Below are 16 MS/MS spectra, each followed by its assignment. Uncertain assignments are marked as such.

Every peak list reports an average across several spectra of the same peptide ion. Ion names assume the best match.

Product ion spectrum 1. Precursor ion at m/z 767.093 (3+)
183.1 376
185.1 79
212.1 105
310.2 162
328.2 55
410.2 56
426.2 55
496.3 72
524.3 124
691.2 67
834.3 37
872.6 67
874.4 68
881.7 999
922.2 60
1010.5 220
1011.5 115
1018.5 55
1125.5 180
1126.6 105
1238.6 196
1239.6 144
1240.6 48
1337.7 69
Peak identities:
mz,ion
212.1,b(2)-17
328.2,y(3)-17
691.2,y(19)(3+)
872.6,y(16)-18(2+)
881.7,y(16)(2+)
922.2,y(17)-18(2+)
1010.5,y(9)
1011.5,y(9) M+1
1018.5,b(19)-18(2+)
1125.5,y(10)
1126.6,y(10) M+1
1238.6,y(11)
1239.6,y(11) M+1
1337.7,y(12)
Leading candidate: IN(+0.98)PLVPVDLVIDHSVQVDVAR
Posterior probability: 0.85
Calculated monoisotopic mass: 2298.2583 Da; Intensity explained: 69%

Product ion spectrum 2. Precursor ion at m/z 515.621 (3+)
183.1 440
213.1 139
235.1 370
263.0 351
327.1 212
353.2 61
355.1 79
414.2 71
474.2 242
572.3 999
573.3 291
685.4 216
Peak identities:
mz,ion
235.1,a(2)
263.0,b(2)
572.3,y(6)
573.3,y(6) M+1
685.4,y(7)
Leading candidate: FDPLWNSLVLGGVK
Posterior probability: 0.60

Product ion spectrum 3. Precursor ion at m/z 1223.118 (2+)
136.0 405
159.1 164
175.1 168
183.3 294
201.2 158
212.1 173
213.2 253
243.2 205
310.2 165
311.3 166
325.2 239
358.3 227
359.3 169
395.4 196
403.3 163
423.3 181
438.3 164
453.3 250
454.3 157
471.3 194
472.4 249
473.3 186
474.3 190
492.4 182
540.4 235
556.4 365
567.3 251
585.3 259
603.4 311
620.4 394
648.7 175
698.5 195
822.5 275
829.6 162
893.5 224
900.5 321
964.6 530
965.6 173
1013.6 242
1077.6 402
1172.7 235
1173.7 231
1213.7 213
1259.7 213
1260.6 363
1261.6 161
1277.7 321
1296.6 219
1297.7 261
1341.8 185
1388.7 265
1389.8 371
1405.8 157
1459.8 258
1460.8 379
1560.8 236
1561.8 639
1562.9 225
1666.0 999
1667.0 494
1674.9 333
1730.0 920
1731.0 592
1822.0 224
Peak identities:
mz,ion
175.1,y(1)
243.2,b(2)
474.3,y(4)-18
492.4,y(4)
585.3,b(6)-18
603.4,b(6)
620.4,y(6)
698.5,b(7)-18
822.5,y(8)
893.5,y(9)
964.6,y(10)
965.6,y(10) M+1
1077.6,y(11)
1172.7,y(12)-18
1259.7,y(13)-18
1277.7,y(13)
1388.7,y(14)-17
1405.8,y(14)
1730.0,y(17)
1731.0,y(17) M+1
Leading candidate: IESADSIPNLQSIIAASDGAM(+15.99)VAR
Posterior probability: 0.99
Calculated monoisotopic mass: 2444.2217 Da; Intensity explained: 35%

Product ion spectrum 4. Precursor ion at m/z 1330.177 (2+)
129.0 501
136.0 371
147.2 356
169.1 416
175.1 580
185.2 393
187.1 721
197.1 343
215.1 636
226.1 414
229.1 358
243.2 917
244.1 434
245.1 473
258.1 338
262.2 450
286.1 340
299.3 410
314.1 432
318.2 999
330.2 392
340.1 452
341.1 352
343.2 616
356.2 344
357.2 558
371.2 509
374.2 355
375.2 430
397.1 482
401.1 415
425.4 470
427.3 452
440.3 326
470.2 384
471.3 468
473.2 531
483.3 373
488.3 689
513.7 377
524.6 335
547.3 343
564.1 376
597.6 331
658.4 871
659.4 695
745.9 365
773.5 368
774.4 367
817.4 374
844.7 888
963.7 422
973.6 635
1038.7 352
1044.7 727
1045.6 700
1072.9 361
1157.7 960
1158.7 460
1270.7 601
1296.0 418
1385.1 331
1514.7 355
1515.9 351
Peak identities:
mz,ion
175.1,y(1)
215.1,a(2)
243.2,b(2)
262.2,y(2)
357.2,b(3)
375.2,y(3)
488.3,y(4)
658.4,y(6)
773.5,y(7)
973.6,y(9)
1044.7,y(10)
1157.7,y(11)
1158.7,y(11) M+1
1270.7,y(12)
1514.7,y(14)
Leading candidate: IENVEGLN(+0.98)QFDEILAEADGIILSR
Posterior probability: 0.55
Alternatives: IENVEGLNQ(+0.98)FDEILAEADGIILSR (0.30); IEN(+0.98)VEGLNQFDEILAEADGIILSR (0.10)

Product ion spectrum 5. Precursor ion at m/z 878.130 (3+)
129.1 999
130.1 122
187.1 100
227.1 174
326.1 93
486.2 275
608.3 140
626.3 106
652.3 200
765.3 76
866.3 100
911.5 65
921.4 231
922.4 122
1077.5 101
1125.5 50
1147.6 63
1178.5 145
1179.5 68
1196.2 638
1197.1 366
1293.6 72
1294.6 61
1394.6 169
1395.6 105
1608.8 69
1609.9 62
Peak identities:
mz,ion
129.1,y(1)-18
486.2,y(4)-18
608.3,y(17)(3+)
765.3,y(22)(3+)
911.5,b(9)
921.4,y(8)
922.4,y(8) M+1
1077.5,y(10)
1125.5,b(11)
1147.6,y(22)(2+)
1178.5,y(11)
1179.5,y(11) M+1
1196.2,y(23)(2+)
1293.6,y(12)
1294.6,y(12) M+1
1394.6,y(13)
1395.6,y(13) M+1
1608.8,y(15)
1609.9,y(15) M+1
Leading candidate: IKPDLDAGTITITDTGVGMTKDELK
Posterior probability: 0.90
Calculated monoisotopic mass: 2631.3677 Da; Intensity explained: 74%

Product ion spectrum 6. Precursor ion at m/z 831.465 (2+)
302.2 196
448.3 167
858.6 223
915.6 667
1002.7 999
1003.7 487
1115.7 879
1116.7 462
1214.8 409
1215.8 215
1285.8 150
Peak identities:
mz,ion
448.3,b(5)
858.6,y(8)
915.6,y(9)
1002.7,y(10)
1003.7,y(10) M+1
1115.7,y(11)
1116.7,y(11) M+1
1214.8,y(12)
1215.8,y(12) M+1
1285.8,y(13)
Leading candidate: GAFTAVLSGGSLIEALR
Posterior probability: 0.90
Calculated monoisotopic mass: 1660.9148 Da; Intensity explained: 96%

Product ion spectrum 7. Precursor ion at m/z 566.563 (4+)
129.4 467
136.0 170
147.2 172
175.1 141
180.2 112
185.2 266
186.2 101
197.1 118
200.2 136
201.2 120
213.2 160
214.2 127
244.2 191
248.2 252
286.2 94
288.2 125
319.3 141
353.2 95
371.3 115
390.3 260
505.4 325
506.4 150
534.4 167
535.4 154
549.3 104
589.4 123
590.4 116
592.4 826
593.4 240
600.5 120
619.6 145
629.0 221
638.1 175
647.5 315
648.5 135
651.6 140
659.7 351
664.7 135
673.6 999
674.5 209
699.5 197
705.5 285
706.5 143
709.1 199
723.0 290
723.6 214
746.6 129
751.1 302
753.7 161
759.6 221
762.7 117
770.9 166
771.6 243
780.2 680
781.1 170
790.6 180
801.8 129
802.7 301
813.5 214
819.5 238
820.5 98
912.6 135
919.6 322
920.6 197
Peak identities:
mz,ion
147.2,y(1)
248.2,y(2)
319.3,y(3)
353.2,y(7)(2+) or b(3)-18
371.3,b(3)
390.3,y(4)
505.4,y(5)
534.4,b(4)
592.4,y(6)
593.4,y(6) M+1
638.1,b(11)(2+)
647.5,b(5)
648.5,b(5) M+1
673.6,b(12)(2+)
705.5,y(7)
706.5,y(7) M+1
723.0,b(13)(2+)
746.6,b(6)
759.6,y(15)(2+)
780.2,b(14)(2+)
819.5,y(8)
820.5,y(8) M+1
Leading candidate: KLEYLVSSRPTAVNLSDAATK
Posterior probability: 0.99
Calculated monoisotopic mass: 2262.2220 Da; Intensity explained: 46%; Source protein: Methylthioribose-1-phosphate isomerase (IDI2, B6TZD1); Residues: 86-106

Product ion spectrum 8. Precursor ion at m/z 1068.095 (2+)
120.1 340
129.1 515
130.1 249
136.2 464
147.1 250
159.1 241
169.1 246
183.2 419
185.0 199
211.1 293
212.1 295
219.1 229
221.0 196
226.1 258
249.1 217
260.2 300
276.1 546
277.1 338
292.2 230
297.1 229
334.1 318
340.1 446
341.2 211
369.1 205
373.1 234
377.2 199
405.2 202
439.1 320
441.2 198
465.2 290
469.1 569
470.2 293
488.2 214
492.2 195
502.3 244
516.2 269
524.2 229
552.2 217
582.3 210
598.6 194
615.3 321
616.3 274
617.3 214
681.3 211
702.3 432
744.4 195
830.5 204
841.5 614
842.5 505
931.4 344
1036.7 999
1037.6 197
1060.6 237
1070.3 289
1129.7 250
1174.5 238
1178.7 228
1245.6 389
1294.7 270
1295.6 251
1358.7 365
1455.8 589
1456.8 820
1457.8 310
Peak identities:
mz,ion
120.1,Imm-F
129.1,y(1)-18
147.1,y(1)
249.1,a(2)
260.2,y(2)
334.1,b(3)
373.1,y(3)
377.2,a(4)
405.2,b(4)
502.3,y(4)
524.2,a(5)
552.2,b(5)
744.4,y(6)
841.5,y(7)
931.4,b(9)-18
1294.7,b(12)
1295.6,b(12) M+1
1358.7,y(12)
1455.8,y(13)
Leading candidate: IYGAM(+15.99)KPTAVFVPLEEILK
Posterior probability: 0.99
Calculated monoisotopic mass: 2134.1748 Da; Intensity explained: 29%

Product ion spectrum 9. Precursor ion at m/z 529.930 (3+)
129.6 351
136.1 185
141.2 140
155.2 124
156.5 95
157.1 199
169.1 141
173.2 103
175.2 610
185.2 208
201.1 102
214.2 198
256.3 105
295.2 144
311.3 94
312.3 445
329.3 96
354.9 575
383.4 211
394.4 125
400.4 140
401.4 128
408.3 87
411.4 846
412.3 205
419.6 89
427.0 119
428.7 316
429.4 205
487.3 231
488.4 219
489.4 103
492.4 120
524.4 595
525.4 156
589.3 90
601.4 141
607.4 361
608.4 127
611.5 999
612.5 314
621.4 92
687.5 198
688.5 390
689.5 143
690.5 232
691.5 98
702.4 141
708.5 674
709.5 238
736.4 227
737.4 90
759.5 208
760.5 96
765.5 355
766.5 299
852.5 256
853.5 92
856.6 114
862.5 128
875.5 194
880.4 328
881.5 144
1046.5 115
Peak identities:
mz,ion
136.1,Imm-Y
175.2,y(1)
311.3,b(3)-18
312.3,y(2)
329.3,b(3)
354.9,y(6)(2+)
383.4,y(7)(2+)
411.4,y(3)
427.0,y(8)(2+)
492.4,b(4)
524.4,y(4)
525.4,y(4) M+1
589.3,b(11)(2+) or b(5)-18
607.4,b(5)
608.4,b(5) M+1
611.5,y(5)
612.5,y(5) M+1
690.5,y(6)-18
708.5,y(6)
709.5,y(6) M+1
736.4,b(6)
737.4,b(6) M+1
765.5,y(7)
852.5,y(8)
853.5,y(8) M+1
862.5,b(8)-18
880.4,b(8)
881.5,b(8) M+1
1046.5,b(10)-18
Leading candidate: KAEYDESGPSIVHR
Posterior probability: 0.99
Calculated monoisotopic mass: 1586.7689 Da; Intensity explained: 60%

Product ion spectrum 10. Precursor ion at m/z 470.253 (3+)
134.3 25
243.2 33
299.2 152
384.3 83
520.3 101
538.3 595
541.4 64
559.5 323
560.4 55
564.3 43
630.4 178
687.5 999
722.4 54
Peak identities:
mz,ion
134.3,b(2)(2+)
520.3,b(5)-18
538.3,b(5)
541.4,y(5)-18
559.5,y(5)
560.4,y(5) M+1
630.4,y(6)
687.5,y(7)
722.4,b(7)
Leading candidate: HEAAEALGAIGLEK
Posterior probability: 0.90
Calculated monoisotopic mass: 1407.7358 Da; Intensity explained: 88%

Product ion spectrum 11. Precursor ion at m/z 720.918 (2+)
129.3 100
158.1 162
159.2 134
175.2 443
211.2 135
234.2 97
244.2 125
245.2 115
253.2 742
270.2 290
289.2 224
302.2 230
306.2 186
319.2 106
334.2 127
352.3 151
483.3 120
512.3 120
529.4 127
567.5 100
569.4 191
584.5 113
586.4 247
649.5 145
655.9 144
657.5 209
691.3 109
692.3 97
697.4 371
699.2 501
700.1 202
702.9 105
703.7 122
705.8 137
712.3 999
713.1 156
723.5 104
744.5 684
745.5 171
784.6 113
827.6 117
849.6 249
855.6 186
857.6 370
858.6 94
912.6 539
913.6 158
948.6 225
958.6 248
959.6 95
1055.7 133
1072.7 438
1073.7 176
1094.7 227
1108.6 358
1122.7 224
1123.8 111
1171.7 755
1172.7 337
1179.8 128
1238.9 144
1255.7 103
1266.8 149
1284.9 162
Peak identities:
mz,ion
158.1,y(1)-17
175.2,y(1)
244.2,y(2)-18
253.2,b(2)-17
270.2,b(2)
302.2,y(3)-17
319.2,y(3)
352.3,b(3)-17
483.3,b(4)
512.3,y(5)-17
529.4,y(5)
567.5,b(5)-17
569.4,y(6)-17
584.5,b(5)
586.4,y(6)
657.5,y(7)
697.4,b(6)
712.3,parent-18(2+)
744.5,y(8)
745.5,y(8) M+1
784.6,b(7)
855.6,b(8)
857.6,y(9)
858.6,y(9) M+1
912.6,b(9)
913.6,b(9) M+1
958.6,y(10)
959.6,y(10) M+1
1072.7,y(11)
1073.7,y(11) M+1
1094.7,a(11)
1122.7,b(11)
1123.8,b(11) M+1
1171.7,y(12)
1172.7,y(12) M+1
1179.8,b(12)
1266.8,b(13)
Leading candidate: IRVNTISAGPLGSR
Posterior probability: 0.99
Calculated monoisotopic mass: 1439.8209 Da; Intensity explained: 69%

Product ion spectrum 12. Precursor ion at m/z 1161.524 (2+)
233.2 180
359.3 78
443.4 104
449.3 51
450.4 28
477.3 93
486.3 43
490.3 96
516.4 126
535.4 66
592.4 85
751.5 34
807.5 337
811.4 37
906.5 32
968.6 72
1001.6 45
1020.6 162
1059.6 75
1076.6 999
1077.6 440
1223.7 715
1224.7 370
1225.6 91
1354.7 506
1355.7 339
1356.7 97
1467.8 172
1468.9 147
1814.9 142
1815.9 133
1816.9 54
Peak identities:
mz,ion
359.3,y(3)-17
477.3,y(4)
490.3,b(5)-18
516.4,y(5)-18
751.5,b(7)-17
807.5,y(7)
968.6,b(9)
1001.6,y(9)-18
1059.6,y(10)-17
1076.6,y(10)
1077.6,y(10) M+1
1223.7,y(11)
1224.7,y(11) M+1
1354.7,y(12)
1355.7,y(12) M+1
1467.8,y(13)
1468.9,y(13) M+1
1814.9,y(16)
1815.9,y(16) M+1
Leading candidate: FSGDTPYSLMFGPDIC(+57.02)GTQTK
Posterior probability: 0.90
Calculated monoisotopic mass: 2321.0344 Da; Intensity explained: 83%

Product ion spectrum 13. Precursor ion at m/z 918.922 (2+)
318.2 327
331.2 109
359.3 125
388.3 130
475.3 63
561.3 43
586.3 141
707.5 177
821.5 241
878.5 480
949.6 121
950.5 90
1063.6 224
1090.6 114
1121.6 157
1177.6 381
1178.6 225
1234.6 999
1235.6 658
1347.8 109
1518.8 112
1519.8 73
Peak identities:
mz,ion
318.2,y(4)
475.3,y(13)(2+)
586.3,b(8)-17
707.5,y(9)
821.5,y(11)
878.5,y(12)
949.6,y(13)
950.5,y(13) M+1
1063.6,y(15)
1177.6,y(17)
1178.6,y(17) M+1
1234.6,y(18)
1235.6,y(18) M+1
1347.8,y(19)
1518.8,y(22)
Leading candidate: GGGFGGGIGGGGGAGGGAGGGFGGGK
Posterior probability: 0.90
Calculated monoisotopic mass: 1835.8299 Da; Intensity explained: 85%

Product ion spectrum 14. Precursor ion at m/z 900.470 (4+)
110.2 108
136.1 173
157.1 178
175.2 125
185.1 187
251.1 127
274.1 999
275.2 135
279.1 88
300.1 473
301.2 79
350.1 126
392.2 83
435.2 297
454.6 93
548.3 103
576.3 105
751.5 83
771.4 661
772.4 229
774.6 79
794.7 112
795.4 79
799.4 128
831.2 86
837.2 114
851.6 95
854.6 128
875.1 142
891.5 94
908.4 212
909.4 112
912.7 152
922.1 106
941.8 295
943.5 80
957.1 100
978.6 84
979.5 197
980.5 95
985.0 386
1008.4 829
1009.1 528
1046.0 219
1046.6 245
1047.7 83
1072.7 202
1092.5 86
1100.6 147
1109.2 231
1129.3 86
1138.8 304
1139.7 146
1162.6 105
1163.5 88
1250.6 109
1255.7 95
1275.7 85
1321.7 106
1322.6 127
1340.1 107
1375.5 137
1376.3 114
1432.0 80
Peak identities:
mz,ion
136.1,Imm-Y
157.1,a(2)
175.2,y(1)
185.1,b(2)
274.1,y(2)
300.1,b(3)
435.2,a(4)
548.3,a(5)
576.3,b(5)
771.4,y(7)
772.4,y(7) M+1
774.6,y(15)(2+)
799.4,y(22)(3+)
875.1,y(24)(3+)
908.4,y(8)
909.4,y(8) M+1
943.5,b(26)(3+)
957.1,y(18)(2+)
979.5,y(9)
980.5,y(9) M+1
985.0,y(27)(3+)
1008.4,y(28)(3+)
1092.5,y(10)
1100.6,y(30)(3+)
1162.6,y(32)(3+)
1163.5,y(11)
1250.6,y(12)
1255.7,y(23)(2+)
1321.7,y(13)
Leading candidate: LADYIAESLLDHLMTIHN(+0.98)LLASALAHPTSPDVR
Posterior probability: 0.99
Calculated monoisotopic mass: 3597.8501 Da; Intensity explained: 57%

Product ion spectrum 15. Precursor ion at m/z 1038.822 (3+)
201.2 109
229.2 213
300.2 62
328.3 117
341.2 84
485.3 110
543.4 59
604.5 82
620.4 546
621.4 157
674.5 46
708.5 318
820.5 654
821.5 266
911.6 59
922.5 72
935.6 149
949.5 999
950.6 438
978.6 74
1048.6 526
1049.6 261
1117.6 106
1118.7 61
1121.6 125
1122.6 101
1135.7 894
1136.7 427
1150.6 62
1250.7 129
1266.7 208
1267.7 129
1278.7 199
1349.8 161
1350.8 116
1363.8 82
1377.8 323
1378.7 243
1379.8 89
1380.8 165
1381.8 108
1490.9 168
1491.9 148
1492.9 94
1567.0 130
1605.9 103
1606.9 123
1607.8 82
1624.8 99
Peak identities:
mz,ion
229.2,a(4)
485.3,b(6)
604.5,a(7)
620.4,y(6)
621.4,y(6) M+1
820.5,y(8)
821.5,y(8) M+1
935.6,b(9)
949.5,y(9)
950.6,y(9) M+1
1048.6,y(10)
1049.6,y(10) M+1
1117.6,y(11)-18
1135.7,y(11)
1136.7,y(11) M+1
1250.7,a(12)
1266.7,y(12)
1267.7,y(12) M+1
1278.7,b(12)
1349.8,a(13)
1377.8,b(13)
1378.7,b(13) M+1
1380.8,y(13)
1381.8,y(13) M+1
1490.9,b(14)
1491.9,b(14) M+1
1605.9,b(15)
1624.8,y(15)
Leading candidate: GAGADIFFRDPMVLDENMSVEISSPSSSR
Posterior probability: 0.90
Calculated monoisotopic mass: 3113.4434 Da; Intensity explained: 80%

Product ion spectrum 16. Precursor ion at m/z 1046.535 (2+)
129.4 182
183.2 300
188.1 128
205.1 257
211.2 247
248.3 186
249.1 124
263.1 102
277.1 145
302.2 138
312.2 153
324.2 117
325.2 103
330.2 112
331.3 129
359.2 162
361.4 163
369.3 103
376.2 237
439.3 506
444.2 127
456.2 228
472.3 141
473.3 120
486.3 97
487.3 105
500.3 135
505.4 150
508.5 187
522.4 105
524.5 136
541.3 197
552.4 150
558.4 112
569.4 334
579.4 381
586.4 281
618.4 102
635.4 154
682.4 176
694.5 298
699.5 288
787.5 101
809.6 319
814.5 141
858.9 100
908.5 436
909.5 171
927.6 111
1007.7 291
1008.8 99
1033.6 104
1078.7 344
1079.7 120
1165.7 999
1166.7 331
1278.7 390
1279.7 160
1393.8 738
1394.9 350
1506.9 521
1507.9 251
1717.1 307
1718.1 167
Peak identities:
mz,ion
188.1,b(2)-17
205.1,b(2)
248.3,y(2)
359.2,b(4)-17
361.4,y(3)
376.2,b(4)
456.2,b(5)-17
473.3,b(5)
508.5,y(4)
558.4,a(6)
569.4,b(6)-17
579.4,y(5)
586.4,b(6)
682.4,b(7)-17
694.5,y(6)
699.5,b(7)
809.6,y(7)
814.5,b(8)
908.5,y(8)
927.6,b(9)
1007.7,y(9)
1008.8,y(9) M+1
1078.7,y(10)
1079.7,y(10) M+1
1165.7,y(11)
1166.7,y(11) M+1
1278.7,y(12)
1279.7,y(12) M+1
1393.8,y(13)
1394.9,y(13) M+1
1506.9,y(14)
1507.9,y(14) M+1
1717.1,y(16)
1718.1,y(16) M+1
Leading candidate: GM(+15.99)GNPLLDISAVVDDAFLTK
Posterior probability: 0.99
Calculated monoisotopic mass: 2091.0558 Da; Intensity explained: 68%

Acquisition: The sample was sourced from Zea mays. How were the ions fragmented? By HCD. Expect fragment mass errors of up to 0.5 m/z.